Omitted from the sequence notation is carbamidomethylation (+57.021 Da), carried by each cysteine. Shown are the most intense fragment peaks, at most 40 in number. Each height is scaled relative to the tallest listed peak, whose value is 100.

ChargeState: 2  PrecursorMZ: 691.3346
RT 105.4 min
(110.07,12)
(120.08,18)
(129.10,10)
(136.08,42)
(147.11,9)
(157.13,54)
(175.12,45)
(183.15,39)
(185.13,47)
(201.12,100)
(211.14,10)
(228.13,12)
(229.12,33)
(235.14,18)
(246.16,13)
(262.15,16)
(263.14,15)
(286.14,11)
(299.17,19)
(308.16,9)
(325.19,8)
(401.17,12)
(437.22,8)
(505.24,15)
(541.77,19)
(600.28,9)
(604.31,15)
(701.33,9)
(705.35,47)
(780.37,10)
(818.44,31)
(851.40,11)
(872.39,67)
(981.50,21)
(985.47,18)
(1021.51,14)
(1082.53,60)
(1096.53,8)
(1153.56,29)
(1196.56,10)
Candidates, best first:
* DLGDYLTVNESR - near certain
Chemical formula: C58H92N16O23
Calculated mass: 1380.6521 Da
Precursor error: +1.8 ppm
Bonds covered: 9 of 11
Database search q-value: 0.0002
Source protein: Myelin regulatory factor homolog 2 (myrf-2, D9PTN5)
Protein positions: 625-636
Protein's organism: Caenorhabditis elegans
Observed mass: 1380.655 Da
Order taken from the database: D1-L2, N9-E10
Fragment ions:
175.12 y1 +R
262.15 y2 +S
505.24 y4 +NE
604.31 y5 +V
705.35 y6 +T
818.44 y7 +L
981.50 y8 +Y
1096.53 y9 +D
1153.56 y10 +G
229.12 b2 +DL
286.14 b3 +G
401.17 b4 +D
201.12 a2
136.08 immonium Y
Probably mixed in: ALNPIGNTYFDR [z=2] - b2 185.13, b3 299.17, y3 437.22, y4 600.28, y5 701.33, y7 872.39, y8 985.47, y9 1082.53, y10 1196.56

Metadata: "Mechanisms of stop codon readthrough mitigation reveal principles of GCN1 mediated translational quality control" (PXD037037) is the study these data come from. The study covers Caenorhabditis elegans and Homo sapiens. Digestion of the proteins employed trypsin. Run on Q Exactive HF, fragmented with HCD.